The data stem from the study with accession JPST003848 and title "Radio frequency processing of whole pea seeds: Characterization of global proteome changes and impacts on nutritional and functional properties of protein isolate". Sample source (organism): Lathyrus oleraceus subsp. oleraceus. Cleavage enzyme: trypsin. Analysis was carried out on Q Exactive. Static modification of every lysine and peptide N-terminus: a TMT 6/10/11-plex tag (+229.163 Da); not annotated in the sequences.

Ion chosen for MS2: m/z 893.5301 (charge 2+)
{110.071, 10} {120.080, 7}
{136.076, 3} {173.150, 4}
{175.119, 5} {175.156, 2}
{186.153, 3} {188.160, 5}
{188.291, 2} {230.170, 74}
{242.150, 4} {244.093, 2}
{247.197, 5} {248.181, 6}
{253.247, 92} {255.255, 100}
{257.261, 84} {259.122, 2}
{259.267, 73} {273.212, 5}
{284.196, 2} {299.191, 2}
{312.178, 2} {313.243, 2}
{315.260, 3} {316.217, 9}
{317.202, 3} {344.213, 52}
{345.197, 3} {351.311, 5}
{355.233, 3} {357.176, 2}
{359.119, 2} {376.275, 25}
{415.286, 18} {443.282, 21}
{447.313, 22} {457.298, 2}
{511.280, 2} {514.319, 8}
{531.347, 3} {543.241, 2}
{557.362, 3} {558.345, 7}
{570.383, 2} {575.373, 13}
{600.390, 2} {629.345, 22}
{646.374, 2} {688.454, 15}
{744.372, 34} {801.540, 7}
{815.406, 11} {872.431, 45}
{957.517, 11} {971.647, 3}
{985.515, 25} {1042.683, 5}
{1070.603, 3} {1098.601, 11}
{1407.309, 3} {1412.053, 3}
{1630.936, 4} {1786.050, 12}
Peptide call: NVADDAGIILQAK
Estimated probability: 99%
Also possible: -
Modifications: only the fixed ones; Calculated mass: 1785.0402 Da; Error: +3.1 ppm; Bonds covered: 12 of 12; From protein: Prefoldin subunit 5 (KIW84_066300, A0A9D4WFD6); Position in protein: 132-144; Taxon: Pisum sativum; Order not shown by the fragments: none
Marked peaks: 376.275 is y1, 447.313 is y2, 575.373 is y3, 688.454 is y4, 801.540 is y5, 971.647 is y7, 1042.683 is y8, 344.213 is b1, 443.282 is b2, 514.319 is b3, 629.345 is b4, 744.372 is b5, 815.406 is b6, 872.431 is b7, 985.515 is b8, 1098.601 is b9, 557.362 is y3-H2O, 558.345 is y3-NH3, 316.217 is a1, 415.286 is a2, 957.517 is a8, 1070.603 is a9, 1786.050 is parent, 242.150 is internal-AGI, 244.093 is internal-DAG, 284.196 is internal-GII, 355.233 is internal-ILQ, 357.176 is internal-DAGI, 359.119 is internal-DDAG, 230.170 is intact tag